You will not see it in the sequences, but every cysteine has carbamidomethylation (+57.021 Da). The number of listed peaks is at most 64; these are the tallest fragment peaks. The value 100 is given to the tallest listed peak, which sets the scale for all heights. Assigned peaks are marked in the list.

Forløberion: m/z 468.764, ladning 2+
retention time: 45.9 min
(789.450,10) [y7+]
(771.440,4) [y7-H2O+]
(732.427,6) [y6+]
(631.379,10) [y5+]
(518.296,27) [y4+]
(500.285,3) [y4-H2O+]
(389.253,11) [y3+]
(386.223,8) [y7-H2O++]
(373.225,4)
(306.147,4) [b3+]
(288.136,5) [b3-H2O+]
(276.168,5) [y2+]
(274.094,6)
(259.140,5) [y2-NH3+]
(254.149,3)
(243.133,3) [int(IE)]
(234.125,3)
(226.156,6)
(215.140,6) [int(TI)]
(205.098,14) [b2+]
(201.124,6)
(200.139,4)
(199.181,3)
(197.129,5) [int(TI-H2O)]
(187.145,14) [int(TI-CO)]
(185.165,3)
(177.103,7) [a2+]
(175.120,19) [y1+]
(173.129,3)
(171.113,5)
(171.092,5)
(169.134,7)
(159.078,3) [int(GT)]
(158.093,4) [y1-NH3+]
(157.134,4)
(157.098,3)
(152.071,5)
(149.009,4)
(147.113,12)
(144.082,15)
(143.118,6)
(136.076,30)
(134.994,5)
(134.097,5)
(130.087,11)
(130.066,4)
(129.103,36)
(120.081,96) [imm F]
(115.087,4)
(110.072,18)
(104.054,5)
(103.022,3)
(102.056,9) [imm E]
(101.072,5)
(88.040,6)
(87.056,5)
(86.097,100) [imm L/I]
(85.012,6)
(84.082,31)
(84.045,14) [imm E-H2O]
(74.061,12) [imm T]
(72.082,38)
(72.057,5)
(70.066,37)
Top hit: FGTIEITR [0.98]
PTMs: none; Chemical formula: C42H69N11O13; Calculated monoisotopic mass: 935.5076 Da; Cleavages seen: 7 of 7; Observed mass: 935.513 Da; Residues whose order the peaks leave open: none

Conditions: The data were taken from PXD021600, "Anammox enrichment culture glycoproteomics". Species in the dataset: Candidatus Kuenenia stuttgartensis and Candidatus Brocadia sapporoensis. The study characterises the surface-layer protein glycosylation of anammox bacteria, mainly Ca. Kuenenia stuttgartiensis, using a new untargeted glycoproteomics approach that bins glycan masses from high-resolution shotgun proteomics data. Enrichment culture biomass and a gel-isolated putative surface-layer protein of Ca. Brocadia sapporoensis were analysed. The sample: material: enrichment culture biomass. Digestion enzyme: trypsin. Tandem mass spectra were obtained on Q Exactive by means of HCD fragmentation.